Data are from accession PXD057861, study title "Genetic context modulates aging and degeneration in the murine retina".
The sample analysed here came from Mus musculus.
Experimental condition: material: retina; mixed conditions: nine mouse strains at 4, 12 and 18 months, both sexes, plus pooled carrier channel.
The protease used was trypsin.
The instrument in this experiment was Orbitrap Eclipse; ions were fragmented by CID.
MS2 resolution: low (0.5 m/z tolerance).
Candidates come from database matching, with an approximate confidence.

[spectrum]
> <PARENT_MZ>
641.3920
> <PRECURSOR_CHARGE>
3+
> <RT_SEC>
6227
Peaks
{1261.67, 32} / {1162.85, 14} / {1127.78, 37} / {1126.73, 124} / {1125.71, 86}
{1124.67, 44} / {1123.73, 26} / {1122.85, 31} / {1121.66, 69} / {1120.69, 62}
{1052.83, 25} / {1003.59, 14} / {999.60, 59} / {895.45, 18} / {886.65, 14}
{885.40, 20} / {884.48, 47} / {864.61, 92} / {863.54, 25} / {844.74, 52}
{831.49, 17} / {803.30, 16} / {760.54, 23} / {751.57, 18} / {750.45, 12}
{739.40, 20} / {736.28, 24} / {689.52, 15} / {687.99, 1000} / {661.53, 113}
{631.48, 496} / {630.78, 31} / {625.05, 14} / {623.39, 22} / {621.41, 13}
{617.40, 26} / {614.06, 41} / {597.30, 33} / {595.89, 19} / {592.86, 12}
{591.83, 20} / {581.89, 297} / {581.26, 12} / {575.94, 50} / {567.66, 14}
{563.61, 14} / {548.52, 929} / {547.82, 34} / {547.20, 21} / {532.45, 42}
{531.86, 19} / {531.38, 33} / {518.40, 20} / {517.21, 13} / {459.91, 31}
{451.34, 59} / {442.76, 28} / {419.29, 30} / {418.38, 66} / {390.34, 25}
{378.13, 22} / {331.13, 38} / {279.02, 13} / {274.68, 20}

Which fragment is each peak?
274.68 (y2++), 442.76 (b6++), 451.34 (y1), 518.40 (b2), 531.38 (y2-NH3), 548.52 (y2), 581.89 (b8++), 597.30 (b3-H2O), 631.48 (b9++), 661.53 (y3), 687.99 (b10++), 760.54 (y4), 884.48 (b6), 885.40 (b6 13C), 999.60 (b7), 1261.67 (b9)

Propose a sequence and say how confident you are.
  [TMTpro]-NVPVGIDYVIPK[TMTpro] (prob. 99%)

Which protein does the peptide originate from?
Matrin-3 (Matr3, Q8K310), residues 786 to 797.